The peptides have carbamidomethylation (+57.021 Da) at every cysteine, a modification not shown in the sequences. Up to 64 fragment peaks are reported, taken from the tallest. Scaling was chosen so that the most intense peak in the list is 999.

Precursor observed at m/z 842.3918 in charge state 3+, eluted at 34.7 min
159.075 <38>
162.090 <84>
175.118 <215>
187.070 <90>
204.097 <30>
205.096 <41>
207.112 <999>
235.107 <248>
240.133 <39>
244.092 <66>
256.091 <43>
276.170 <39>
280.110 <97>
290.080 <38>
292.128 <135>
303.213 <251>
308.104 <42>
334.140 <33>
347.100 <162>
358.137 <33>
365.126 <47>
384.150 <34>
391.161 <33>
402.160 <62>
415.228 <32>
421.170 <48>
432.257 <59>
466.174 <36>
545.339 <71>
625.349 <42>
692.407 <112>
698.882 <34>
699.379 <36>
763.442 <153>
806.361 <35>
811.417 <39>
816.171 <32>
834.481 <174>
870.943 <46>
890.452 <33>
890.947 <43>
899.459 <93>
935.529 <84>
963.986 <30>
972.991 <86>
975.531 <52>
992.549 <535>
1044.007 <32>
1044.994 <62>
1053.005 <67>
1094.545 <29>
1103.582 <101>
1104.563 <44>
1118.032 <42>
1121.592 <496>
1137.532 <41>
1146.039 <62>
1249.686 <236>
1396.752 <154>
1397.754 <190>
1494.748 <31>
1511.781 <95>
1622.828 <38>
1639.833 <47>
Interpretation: SFGECFGTQDFKEGTAAFLEKR (99%)
Mods: only the fixed ones
Chemical formula: C112H165N29O36S
Precursor error: -6.2 ppm
Explained intensity: 92%
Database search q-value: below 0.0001
Stretches of unproven order: S1-F2
Peaks accounted for:
a2 207.112
y9 992.549
y10 1121.592
y2 303.213
b2 235.107
y11 1249.686
y1 175.118
y12+i 1397.754
y7 834.481
int. GEC 347.100
y12 1396.752
y6 763.442
b3 292.128
y5 692.407
y10-H2O 1103.582
int. CF-CO 280.110
y13 1511.781
y16²⁺ 899.459
int. GE 187.070
y17²⁺ 972.991
y8 935.529
y4 545.339
y18²⁺ 1053.005
int. QD 244.092
int. GTQD 402.160
y20²⁺ 1146.039
y3 432.257
y9-NH3 975.531
b4 421.170
y14 1639.833
int. CFG 365.126
y15²⁺ 870.943
y10-NH3 1104.563
y16-NH3²⁺ 890.947
int. CF 308.104
y11²⁺ 625.349
y20-NH3²⁺ 1137.532
int. FG 205.096
y14-H2O²⁺ 811.417
int. FK 276.170
int. EC 290.080
int. GT 159.075
y12²⁺+i 699.379
int. CFGT 466.174
y12²⁺ 698.882
y16-H2O²⁺ 890.452
int. FGE 334.140
int. QDF 391.161
y3-NH3 415.228
y18-H2O²⁺ 1044.007
y13-NH3 1494.748
y17-H2O²⁺ 963.986

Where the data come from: Sampled organism(s): Flavobacterium johnsoniae UW101. Protein digestion was performed with trypsin. Spectra from Orbitrap Fusion Lumos.